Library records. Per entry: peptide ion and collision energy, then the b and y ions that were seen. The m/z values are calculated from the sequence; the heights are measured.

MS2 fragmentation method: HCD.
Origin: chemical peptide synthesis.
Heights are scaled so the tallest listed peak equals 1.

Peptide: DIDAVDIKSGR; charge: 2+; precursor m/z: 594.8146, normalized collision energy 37
[175.119, 0.07] (y1)
[229.118, 0.41] (b2)
[232.140, 0.05] (y2)
[280.679, 0.06] (y5++)
[319.172, 0.21] (y3)
[338.193, 0.09] (y6++)
[344.145, 0.69] (b3)
[387.727, 0.08] (y7++)
[415.182, 0.22] (b4)
[423.246, 0.10] (y8++)
[447.267, 0.33] (y4)
[480.759, 0.14] (y9++)
[514.251, 0.04] (b5)
[537.301, 0.02] (y10++)
[560.352, 0.65] (y5)
[629.278, 0.02] (b6)
[675.378, 1.00] (y6)
[774.447, 0.51] (y7)
[845.484, 0.41] (y8)
[960.511, 0.97] (y9)

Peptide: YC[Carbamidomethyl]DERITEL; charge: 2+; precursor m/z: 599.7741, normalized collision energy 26
[132.102, 0.17] (y1)
[261.145, 0.10] (y2)
[324.101, 0.37] (b2)
[362.192, 0.10] (y3)
[469.705, 0.13] (b7++)
[518.242, 0.18] (y8++)
[534.227, 0.38] (b8++)
[724.272, 0.12] (b5)
[760.420, 0.21] (y6)
[837.356, 0.21] (b6)
[875.447, 1.00] (y7)
[938.404, 0.45] (b7)
[1035.478, 0.56] (y8)
[1067.446, 0.34] (b8)

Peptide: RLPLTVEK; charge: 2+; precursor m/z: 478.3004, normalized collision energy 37
[147.113, 0.69] (y1)
[240.668, 0.01] (b4++)
[270.192, 0.24] (b2)
[276.155, 0.34] (y2)
[291.192, 0.06] (b5++)
[295.181, 0.01] (y5++)
[340.726, 0.01] (b6++)
[343.708, 0.01] (y6++)
[367.245, 0.03] (b3)
[375.224, 0.09] (y3)
[476.271, 0.07] (y4)
[480.329, 0.46] (b4)
[581.377, 1.00] (b5)
[589.356, 0.01] (y5)
[680.445, 0.43] (b6)
[686.408, 0.06] (y6)
[799.492, 0.01] (y7)
[809.488, 0.30] (b7)